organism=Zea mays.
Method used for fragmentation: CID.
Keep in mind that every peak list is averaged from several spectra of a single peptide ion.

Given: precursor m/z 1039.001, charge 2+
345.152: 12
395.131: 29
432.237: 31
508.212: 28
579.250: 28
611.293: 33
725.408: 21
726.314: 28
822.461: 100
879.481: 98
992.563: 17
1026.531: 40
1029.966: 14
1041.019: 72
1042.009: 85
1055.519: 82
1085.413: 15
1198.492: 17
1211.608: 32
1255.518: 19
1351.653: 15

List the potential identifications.
AYC[+57.0215]LAFDDELGPPPVADVK
ID confidence: high

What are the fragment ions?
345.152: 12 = internal C[+57.0215]LA
395.131: 29 = b3
432.237: 31 = y4
508.212: 28 = b4
579.250: 28 = b5
611.293: 33 = unknown
725.408: 21 = y7
726.314: 28 = b6
822.461: 100 = y8
879.481: 98 = y9
992.563: 17 = y10
1026.531: 40 = unknown
1029.966: 14 = parent-18(2+)
1041.019: 72 = unknown
1042.009: 85 = unknown
1055.519: 82 = unknown
1085.413: 15 = b9
1198.492: 17 = b10
1211.608: 32 = unknown
1255.518: 19 = b11
1351.653: 15 = y13

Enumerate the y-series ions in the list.
y4, y7, y8, y9, y10 and y13.

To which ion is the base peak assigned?
m/z 822.461 = y8; the last 8 residues (PPPVADVK), charge 1+.

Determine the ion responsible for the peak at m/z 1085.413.
The m/z 1085.413 peak is b9, meaning the first 9 residues (AYCLAFDDE), charge 1+.

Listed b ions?
b3, b4, b5, b6, b9, b10 and b11.